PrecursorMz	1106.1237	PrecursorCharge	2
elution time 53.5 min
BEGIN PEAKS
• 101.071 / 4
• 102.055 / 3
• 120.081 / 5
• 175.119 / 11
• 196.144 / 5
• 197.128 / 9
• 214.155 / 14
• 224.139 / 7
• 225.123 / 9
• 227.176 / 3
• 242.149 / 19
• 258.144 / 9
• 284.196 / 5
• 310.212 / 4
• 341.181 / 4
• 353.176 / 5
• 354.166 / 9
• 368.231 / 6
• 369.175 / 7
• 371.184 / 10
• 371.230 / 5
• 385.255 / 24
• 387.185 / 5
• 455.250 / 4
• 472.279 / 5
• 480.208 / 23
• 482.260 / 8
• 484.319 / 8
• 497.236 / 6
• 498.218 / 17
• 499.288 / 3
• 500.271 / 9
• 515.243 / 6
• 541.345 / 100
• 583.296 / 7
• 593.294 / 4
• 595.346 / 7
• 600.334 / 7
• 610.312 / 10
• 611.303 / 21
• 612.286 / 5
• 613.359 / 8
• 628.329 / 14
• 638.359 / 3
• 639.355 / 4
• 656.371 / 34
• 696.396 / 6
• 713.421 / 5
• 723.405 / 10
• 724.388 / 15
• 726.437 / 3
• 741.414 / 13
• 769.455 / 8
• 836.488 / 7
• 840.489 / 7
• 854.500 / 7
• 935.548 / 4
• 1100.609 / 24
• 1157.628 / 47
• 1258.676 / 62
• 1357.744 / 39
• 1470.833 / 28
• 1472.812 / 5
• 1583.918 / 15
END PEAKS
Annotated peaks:
| m/z | ion |
|---|---|
| 175.119 | y1 |
| 385.255 | y3 |
| 484.319 | y4 |
| 541.345 | y5 |
| 656.371 | y6 |
| 769.455 | y7 |
| 840.489 | y8 |
| 1100.609 | y10 |
| 1157.628 | y11 |
| 1258.676 | y12 |
| 1357.744 | y13 |
| 1470.833 | y14 |
| 1583.918 | y15 |
| 242.149 | b2 |
| 515.243 | b5 |
| 628.329 | b6 |
| 741.414 | b7 |
| 854.500 | b8 |
| 368.231 | y3-NH3 |
| 224.139 | b2-H2O |
| 225.123 | b2-NH3 |
| 354.166 | b3-NH3 |
| 497.236 | b5-H2O |
| 498.218 | b5-NH3 |
| 610.312 | b6-H2O |
| 611.303 | b6-NH3 |
| 723.405 | b7-H2O |
| 724.388 | b7-NH3 |
| 836.488 | b8-H2O |
| 935.548 | b9-H2O |
| 101.071 | a1 |
| 214.155 | a2 |
| 600.334 | a6 |
| 713.421 | a7 |
| 197.128 | internal VP |
| 227.176 | internal LL |
| 258.144 | internal SGL |
| 284.196 | internal GLL |
| 310.212 | internal VPL |
| 369.175 | internal N(deam)GVP |
| 371.230 | internal SGLL |
| 387.185 | internal LESG |
| 102.055 | immonium E |
Best candidate: QLESGLLLVTGPYAIN(deam)GVPLR
Confidence: secure, 99%
PTMs: deamidation on N16
Precursor error: +0.8 ppm
Share of listed intensity explained: 83%
Bonds covered: 15 of 20
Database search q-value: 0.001
Order taken from the database: Q1-L2, E3-G5, P12-Y13, P19-L20

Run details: Organism: Prorocentrum donghaiense. Conditions of this sample: material: cells (field phytoplankton); setting: coastal sea, dinoflagellate bloom area; extract: tryptic peptides, high-pH reversed-phase fraction. The peptides result from digestion with trypsin. Fragmentation: HCD; instrument: Q Exactive HF.